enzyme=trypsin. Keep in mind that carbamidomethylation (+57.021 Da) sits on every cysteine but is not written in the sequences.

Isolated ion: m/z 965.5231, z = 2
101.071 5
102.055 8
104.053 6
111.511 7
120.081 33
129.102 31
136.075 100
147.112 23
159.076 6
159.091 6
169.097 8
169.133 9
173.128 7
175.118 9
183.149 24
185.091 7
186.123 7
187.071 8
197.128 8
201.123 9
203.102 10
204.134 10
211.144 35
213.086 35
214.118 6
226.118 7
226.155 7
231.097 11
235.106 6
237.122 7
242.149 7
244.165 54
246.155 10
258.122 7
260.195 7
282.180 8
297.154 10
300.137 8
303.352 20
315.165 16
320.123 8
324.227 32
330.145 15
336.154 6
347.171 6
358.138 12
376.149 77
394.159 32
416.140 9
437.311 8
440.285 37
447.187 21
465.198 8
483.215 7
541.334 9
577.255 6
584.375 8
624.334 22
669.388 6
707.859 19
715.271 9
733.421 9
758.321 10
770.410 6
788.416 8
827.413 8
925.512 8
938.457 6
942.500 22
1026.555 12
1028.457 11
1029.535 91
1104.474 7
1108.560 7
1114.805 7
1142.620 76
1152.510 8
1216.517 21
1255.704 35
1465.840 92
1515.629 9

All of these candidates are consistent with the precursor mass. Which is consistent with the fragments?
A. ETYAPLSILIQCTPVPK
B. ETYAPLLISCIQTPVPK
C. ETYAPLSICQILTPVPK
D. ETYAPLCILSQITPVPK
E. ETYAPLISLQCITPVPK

Answer: B (ETYAPLLISCIQTPVPK).

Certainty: 99%
Peak annotations:
136.075: Y immonium
1465.840: y13
1029.535: y9
376.149: b3-H2O
1142.620: y10
244.165: y2
440.285: y4
211.144: internal PL
1255.704: y11
213.086: b2-H2O
324.227: internal PLL
394.159: b3
129.102: y1-H2O
183.149: internal PL-CO
147.112: y1
942.500: y8
447.187: b4-H2O
231.097: b2
203.102: a2
169.133: internal PV-CO
733.421: y13 2+
541.334: y5
201.123: internal IS
102.055: a1
465.198: b4
437.311: internal PLLI
788.416: b7
169.097: internal AP
197.128: internal PV
282.180: internal APL
226.155: y2-H2O
242.149: internal IQ
173.128: internal IS-CO
770.410: b7-H2O
669.388: y6
235.106: internal YA
336.154: internal TYA
101.071: Q immonium